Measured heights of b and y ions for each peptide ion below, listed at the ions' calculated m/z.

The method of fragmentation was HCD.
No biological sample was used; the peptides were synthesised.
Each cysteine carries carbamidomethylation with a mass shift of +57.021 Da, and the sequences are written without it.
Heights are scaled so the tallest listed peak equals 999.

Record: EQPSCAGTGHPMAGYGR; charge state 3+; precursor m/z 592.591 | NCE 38
175.119	100	y1
232.140	20	y2
258.108	90	b2
376.181	90	y7++
395.204	10	y3
444.711	10	y8++
452.225	90	y4
523.262	180	y5
552.256	60	y11++
587.775	60	y12++
654.303	120	y6
667.790	50	y13++
711.306	90	y14++
751.356	999	y7
759.832	40	y15++
888.414	70	y8
945.436	130	y9
1046.484	40	y10
1103.505	130	y11
1174.542	80	y12
1421.605	20	y14

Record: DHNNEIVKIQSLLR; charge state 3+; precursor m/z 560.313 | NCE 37
175.119	320	y1
201.147	20	y3++
253.093	529	b2
288.203	100	y2
367.136	200	b3
401.287	100	y3
429.282	20	y7++
475.738	20	b8++
488.319	679	y4
616.378	999	y5
656.901	10	y11++
729.462	689	y6
857.557	30	y7
950.469	50	b8
956.625	20	y8

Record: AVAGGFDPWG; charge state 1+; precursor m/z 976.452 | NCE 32
171.113	140	b2
242.150	40	b3
262.119	270	y2
299.171	50	b4
356.193	40	b5
359.171	999	y3
474.198	230	y4
503.261	40	b6
618.288	210	b7
715.341	30	b8
806.347	30	y8
901.420	20	b9

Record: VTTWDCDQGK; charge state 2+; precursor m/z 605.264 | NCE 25
147.113	20	y1
201.123	390	b2
204.134	80	y2
302.171	30	b3
332.193	70	y3
447.220	50	y4
454.682	120	y7++
488.250	20	b4
505.206	679	y8++
555.730	210	y9++
603.277	30	b5
607.250	170	y5
722.277	609	y6
878.335	20	b7
908.357	629	y7
1006.393	20	b8
1009.404	999	y8
1110.452	210	y9

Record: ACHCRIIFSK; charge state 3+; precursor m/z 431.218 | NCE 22
147.113	80	y1
232.075	150	b2
234.145	30	y2
343.137	70	b5++
369.134	50	b3
381.213	50	y3
382.245	40	y6++
399.679	130	b6++
456.221	130	b7++
462.260	220	y7++
494.297	30	y4
529.755	130	b8++
530.790	999	y8++
573.271	130	b9++
607.381	20	y5
610.805	180	y9++
798.350	10	b6
911.434	20	b7

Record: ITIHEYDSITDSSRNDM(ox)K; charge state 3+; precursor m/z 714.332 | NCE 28
147.113	139	y1
215.139	278	b2
294.148	611	y2
427.195	250	y7++
465.282	166	b4
484.709	55	y8++
535.233	111	y9++
594.325	250	b5
635.291	222	y11++
692.804	111	y12++
774.336	416	y13++
838.857	583	y14++
853.383	55	y7
872.415	139	b7
907.386	694	y15++
924.424	999	b16++
959.447	305	b8
963.929	305	y16++
968.410	55	y8
997.942	55	b17++
1014.452	55	y17++
1069.458	166	y9